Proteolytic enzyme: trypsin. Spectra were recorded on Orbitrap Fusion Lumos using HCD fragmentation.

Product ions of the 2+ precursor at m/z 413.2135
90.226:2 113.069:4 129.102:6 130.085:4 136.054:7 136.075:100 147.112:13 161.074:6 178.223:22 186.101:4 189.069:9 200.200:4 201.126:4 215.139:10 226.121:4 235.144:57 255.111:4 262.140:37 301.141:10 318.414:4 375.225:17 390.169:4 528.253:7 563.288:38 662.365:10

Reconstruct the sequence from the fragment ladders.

The 2+ precursor ion, m/z 413.2135, has neutral mass 824.412 Da.

Reading the y ions from the C-terminus, with water plus a proton (19.018) as the start:
y1 147.112: +128.094 = K
y2 262.140: +115.028 = D
y3 375.225: +113.085 = L/I
y5 563.288: +188.063 = a gap that fits G + M, or S + T (order open)
y6 662.365: +99.077 = V
Step from the final y ion to the whole peptide (MH+): 163.05 = Y

So far the sequence reads YV(188.063 Da)LDK, with masses in place of the unread parts. Read L as L or I.

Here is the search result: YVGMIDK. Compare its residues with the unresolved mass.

Gap 188.063 -> GM (188.062)
Total: 824.410 Da calculated, 824.412 Da from the precursor.

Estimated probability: 0.99
Labelled peaks:
129.102 y1-H2O
130.085 y1-NH3
136.075 Imm-Y
147.112 y1
161.074 internal GM-CO
189.069 internal GM
235.144 a2
262.140 y2
375.225 y3
563.288 y5
662.365 y6